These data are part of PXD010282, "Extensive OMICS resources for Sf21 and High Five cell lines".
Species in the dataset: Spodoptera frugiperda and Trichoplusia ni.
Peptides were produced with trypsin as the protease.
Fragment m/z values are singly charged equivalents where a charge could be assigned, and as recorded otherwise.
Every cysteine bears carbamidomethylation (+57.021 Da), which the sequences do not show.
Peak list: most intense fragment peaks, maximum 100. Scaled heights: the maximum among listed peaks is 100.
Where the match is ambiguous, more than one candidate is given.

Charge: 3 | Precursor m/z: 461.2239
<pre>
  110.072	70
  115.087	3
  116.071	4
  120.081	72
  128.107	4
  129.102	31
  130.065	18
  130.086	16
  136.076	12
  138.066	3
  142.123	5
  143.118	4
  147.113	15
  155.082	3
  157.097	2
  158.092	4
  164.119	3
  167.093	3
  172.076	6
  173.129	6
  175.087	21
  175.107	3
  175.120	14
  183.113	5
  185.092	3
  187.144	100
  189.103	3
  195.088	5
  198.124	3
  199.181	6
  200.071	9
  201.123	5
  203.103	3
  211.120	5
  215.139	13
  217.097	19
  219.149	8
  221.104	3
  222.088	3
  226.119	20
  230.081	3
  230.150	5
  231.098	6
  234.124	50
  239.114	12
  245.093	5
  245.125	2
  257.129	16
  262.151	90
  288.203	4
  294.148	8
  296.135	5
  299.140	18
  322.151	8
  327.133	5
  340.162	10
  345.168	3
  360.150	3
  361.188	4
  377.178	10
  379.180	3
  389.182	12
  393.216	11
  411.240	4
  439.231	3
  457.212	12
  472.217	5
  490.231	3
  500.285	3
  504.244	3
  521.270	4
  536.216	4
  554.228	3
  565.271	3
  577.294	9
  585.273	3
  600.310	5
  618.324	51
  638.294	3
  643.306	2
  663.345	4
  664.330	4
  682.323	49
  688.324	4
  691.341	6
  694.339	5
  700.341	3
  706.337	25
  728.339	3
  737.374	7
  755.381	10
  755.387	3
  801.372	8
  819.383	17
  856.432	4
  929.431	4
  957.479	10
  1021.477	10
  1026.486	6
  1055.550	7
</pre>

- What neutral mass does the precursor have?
  The m/z less the proton mass (1.00728), all multiplied by 3, is 1380.650 Da.

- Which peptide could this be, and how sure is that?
  NFVTTHPQYM[Oxidation]K
Probability correct: 99%

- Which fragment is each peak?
  110.072 Imm-H, 120.081 Imm-F, 129.102 y(1)-H2O, 130.086 y(1)-NH3, 136.076 Imm-Y, 147.113 y(1), 230.150 y(2)-CH4SO, 234.124 a(2), 245.093 b(2)-NH3, 294.148 y(2), 322.151 internal TTH-H2O, 340.162 internal TTH, 361.188 b(3), 389.182 internal PQY, 393.216 y(3)-CH4SO, 439.231 internal VTTH, 457.212 y(3), 521.270 y(4)-CH4SO, 536.216 internal PQYM[Oxidation], 585.273 y(4), 618.324 y(5)-CH4SO, 682.323 y(5), 700.341 b(6), 755.387 y(6)-CH4SO, 819.383 y(6), 856.432 y(7)-CH4SO, 957.479 y(8)-CH4SO, 1021.477 y(8)